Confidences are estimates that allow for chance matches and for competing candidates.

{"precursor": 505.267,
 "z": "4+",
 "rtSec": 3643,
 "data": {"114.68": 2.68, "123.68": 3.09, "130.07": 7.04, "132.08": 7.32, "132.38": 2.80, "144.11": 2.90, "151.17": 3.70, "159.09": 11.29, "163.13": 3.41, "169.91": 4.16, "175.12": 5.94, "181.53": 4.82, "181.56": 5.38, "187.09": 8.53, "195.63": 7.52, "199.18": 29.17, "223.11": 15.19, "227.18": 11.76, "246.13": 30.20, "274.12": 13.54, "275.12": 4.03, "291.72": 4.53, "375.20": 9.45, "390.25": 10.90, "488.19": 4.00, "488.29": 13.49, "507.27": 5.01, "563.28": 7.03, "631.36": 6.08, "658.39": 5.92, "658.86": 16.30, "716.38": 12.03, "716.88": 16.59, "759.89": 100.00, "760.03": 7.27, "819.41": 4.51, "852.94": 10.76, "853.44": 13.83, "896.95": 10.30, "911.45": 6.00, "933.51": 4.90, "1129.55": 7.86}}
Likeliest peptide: LLSWSDNWREILDSKR
Estimated probability: 0.90
Also possible: none close
Calculated monoisotopic mass: 2017.0381 Da | Bond coverage: 7 of 15 | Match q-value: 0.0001 | Protein match: 5'(3')-deoxyribonucleotidase, cytosolic type (NT5C, Q8TCD5) | Position in protein: 180-195 | Organism: Homo sapiens | Precursor neutral mass: 2017.039 Da | Order not shown by the fragments: N7-D13, S14-K15
Peak identities: 175.12 -> y1, 390.25 -> y3, 195.63 -> y3++, 658.86 -> y10++, 716.38 -> y11++, 759.89 -> y12++, 852.94 -> y13++, 227.18 -> b2, 199.18 -> a2, 246.13 -> SW-CO internal, 274.12 -> SW internal, 159.09 -> imm(W), 716.88 -> y11++ 13C, 853.44 -> y13++ 13C

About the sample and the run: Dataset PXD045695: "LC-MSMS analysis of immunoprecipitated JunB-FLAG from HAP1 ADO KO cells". Sample origin: Homo sapiens. Sample conditions: strain: HAP1; material: cells; genotype: ADO knockout, transfected with JUNB-FLAG plasmid; health: chronic myelogenous leukemia derived cell line; treatment: non-targeting control siRNA; dose: 25 nM siRNA; medium: IMDM; extract: JUNB-FLAG immunoprecipitation (Flag-Trap), Arg-C digest. Fragment spectra were generated by HCD and measured on Orbitrap Eclipse.